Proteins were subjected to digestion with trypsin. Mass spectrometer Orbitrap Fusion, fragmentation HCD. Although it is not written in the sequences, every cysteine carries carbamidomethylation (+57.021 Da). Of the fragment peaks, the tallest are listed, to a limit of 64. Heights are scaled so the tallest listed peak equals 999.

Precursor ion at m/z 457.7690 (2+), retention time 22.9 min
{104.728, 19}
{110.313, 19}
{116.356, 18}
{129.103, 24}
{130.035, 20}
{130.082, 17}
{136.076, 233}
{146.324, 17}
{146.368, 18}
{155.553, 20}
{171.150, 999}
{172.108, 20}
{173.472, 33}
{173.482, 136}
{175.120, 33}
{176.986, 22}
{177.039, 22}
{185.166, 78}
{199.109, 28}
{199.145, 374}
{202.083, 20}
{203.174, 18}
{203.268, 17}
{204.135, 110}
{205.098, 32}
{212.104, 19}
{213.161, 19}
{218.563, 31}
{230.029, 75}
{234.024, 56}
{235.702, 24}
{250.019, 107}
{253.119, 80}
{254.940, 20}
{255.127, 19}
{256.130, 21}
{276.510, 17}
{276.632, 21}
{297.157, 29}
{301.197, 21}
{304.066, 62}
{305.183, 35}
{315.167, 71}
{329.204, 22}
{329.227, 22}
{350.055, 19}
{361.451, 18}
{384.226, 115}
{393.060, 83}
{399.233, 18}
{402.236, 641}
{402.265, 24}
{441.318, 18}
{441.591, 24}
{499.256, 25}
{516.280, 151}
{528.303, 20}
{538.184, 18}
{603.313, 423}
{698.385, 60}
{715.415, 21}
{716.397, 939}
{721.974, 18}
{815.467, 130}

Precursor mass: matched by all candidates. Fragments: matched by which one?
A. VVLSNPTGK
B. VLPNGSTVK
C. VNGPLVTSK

Best fit: A
Totals of matched b and y ions: 8 for A, 2 for B and 1 for C.

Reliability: almost certain
Marked peaks:
- y2 +GK, 204.135
- y3 +T, 305.183
- y4 +P, 402.236
- y5 +N, 516.280
- y6 +S, 603.313
- y7 +L, 716.397
- y8 +V, 815.467
- b2 +VV, 199.145
- y1-H2O, 129.103
- y4-H2O, 384.226
- y5-NH3, 499.256
- y7-H2O, 698.385
- y8-H2O²⁺, 399.233
- a2, 171.150
- int(VL-CO), 185.166
- int(PT), 199.109
- int(SN), 202.083
- int(NP), 212.104
- int(VL), 213.161
- int(PTG), 256.130
- int(LSN-H2O), 297.157
- int(LSN), 315.167